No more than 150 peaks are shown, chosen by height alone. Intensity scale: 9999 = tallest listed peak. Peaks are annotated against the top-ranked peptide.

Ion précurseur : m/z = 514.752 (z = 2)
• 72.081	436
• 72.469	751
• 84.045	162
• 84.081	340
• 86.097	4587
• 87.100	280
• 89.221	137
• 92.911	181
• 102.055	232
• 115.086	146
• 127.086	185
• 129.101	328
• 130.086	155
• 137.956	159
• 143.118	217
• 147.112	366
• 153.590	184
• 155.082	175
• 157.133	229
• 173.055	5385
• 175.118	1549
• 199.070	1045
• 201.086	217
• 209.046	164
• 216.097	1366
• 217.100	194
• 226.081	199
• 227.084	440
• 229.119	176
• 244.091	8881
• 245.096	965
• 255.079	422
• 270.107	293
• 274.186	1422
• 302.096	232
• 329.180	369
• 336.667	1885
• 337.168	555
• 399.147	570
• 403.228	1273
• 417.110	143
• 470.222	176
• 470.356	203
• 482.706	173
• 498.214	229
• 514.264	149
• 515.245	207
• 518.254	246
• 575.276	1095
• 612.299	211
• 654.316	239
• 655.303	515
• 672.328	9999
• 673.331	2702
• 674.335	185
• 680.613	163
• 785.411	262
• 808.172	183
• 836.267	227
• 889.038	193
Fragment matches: y1+ +R (175.118), y2+ +V (274.186), y3+ +E (403.228), y4+ +D (518.254), y5+ +G (575.276), y6+ +P (672.328), y6++ (336.667), y7+ +I (785.411), b2+ +DG (173.055), b3+ +A (244.091), y6-H2O+ (654.316), y6-NH3+ (655.303), b3-H2O+ (226.081), a3+ (216.097), int(PG-CO) (127.086), int(PG) (155.082), int(EV) (229.119), int(PGD) (270.107), int(GDE) (302.096), int(PGDE) (399.147), int(PGDEV) (498.214), imm. V (72.081), imm. E-H2O (84.045), imm. L/I (86.097), imm. E (102.055), imm. L/I iso1 (87.100), a3+ iso1 (217.100), b3+ iso1 (245.096), y6++ iso1 (337.168), y6+ iso1 (673.331), y6+ iso2 (674.335)
Sequence: DGAIPGDEVR, 99%
Modified residues: none
Intensity explained: 86%
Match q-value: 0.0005
Species: Nitrospira moscoviensis

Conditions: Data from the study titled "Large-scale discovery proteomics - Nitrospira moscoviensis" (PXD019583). The sample is from Nitrospira moscoviensis. Sample details: run type: fraction series; strain: M-1; genome: NZ_CP011801.1; material: cells; medium: NOB mineral salts medium with nitrite; setting: membrane bioreactor, steady state; extract: soluble protein fraction, high pH reversed-phase fractionated; fraction: high pH fraction 1. Protease for the digest: trypsin. Spectra were acquired on Q Exactive.